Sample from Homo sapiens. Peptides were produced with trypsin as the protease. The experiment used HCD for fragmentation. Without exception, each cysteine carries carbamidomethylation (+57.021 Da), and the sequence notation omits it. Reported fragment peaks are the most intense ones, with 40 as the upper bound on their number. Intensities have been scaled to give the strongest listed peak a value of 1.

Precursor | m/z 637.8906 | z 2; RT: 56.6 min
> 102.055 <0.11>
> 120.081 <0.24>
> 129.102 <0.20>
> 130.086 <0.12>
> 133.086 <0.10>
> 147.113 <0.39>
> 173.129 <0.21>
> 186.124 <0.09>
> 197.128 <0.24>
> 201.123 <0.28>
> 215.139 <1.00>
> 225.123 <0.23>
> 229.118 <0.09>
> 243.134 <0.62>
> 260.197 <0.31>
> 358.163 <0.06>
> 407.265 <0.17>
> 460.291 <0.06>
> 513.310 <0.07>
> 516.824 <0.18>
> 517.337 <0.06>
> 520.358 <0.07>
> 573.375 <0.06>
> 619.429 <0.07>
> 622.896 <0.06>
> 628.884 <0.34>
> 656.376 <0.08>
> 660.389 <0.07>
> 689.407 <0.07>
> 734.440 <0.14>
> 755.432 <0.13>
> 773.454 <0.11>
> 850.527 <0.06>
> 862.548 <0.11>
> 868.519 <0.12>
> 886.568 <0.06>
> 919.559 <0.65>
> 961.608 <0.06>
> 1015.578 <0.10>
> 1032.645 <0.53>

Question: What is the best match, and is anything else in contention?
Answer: (+42.01)-SLLGKDVLFLK (very high)

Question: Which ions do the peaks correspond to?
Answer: {"a2": 215.139, "y8": 919.559, "b2": 243.134, "y9": 1032.645, "y1": 147.113, "precursor-H2O²⁺": 628.884, "y2": 260.197, "Imm-F": 120.081, "b2-H2O": 225.123, "y1-H2O": 129.102, "y9²⁺": 516.824, "y3": 407.265, "y6": 734.440, "b7": 755.432, "y1-NH3": 130.086, "b8": 868.519, "a1": 102.055, "y7": 862.548, "b9": 1015.578, "GK internal": 186.124, "y5": 619.429, "y4": 520.358, "y10²⁺": 573.375, "y8²⁺": 460.291}

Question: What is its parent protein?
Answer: Phosphoglycerate kinase 1 (PGK1, P00558), residues 87 to 97; it is shared, with other genes numbering 1.

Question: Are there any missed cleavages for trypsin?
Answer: 1, C-terminal to K5.

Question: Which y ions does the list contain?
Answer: y1, y2, y3, y4, y5, y6, y7, y8, y9 and y10.

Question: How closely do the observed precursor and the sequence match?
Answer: The deviation from the calculated m/z of 637.8896 is +1.6 ppm.